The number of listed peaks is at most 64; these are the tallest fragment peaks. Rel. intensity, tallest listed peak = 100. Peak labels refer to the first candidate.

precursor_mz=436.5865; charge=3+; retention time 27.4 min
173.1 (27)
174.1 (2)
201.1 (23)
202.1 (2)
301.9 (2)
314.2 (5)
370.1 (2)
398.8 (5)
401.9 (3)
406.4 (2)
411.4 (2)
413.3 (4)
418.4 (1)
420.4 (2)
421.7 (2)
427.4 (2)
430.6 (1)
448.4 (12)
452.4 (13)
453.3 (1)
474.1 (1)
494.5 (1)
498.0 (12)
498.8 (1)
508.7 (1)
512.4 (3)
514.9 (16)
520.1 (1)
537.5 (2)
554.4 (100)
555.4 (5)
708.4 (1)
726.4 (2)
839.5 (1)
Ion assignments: 173.1 a2; 201.1 b2; 314.2 b3; 398.8 y8^2; 413.3 b4; 448.4 y9^2; 498.0 y10^2; 512.4 b5; 554.4 y11^2
Candidate sequences: {"TVLVVGAGHVAER": "99%"}
Mass error: +1.5 ppm | Bonds covered: 4 of 12 | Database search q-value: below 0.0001 | Neutral mass: 1306.738 Da | Residues the ladder does not order: T1-V2, G6-R13

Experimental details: Source species: Cutibacterium granulosum DSM 20700. Protein cleavage by trypsin. Precursors were fragmented using CID; instrument: Orbitrap Fusion Lumos. Low-resolution MS/MS; allow 0.5 m/z on fragment masses.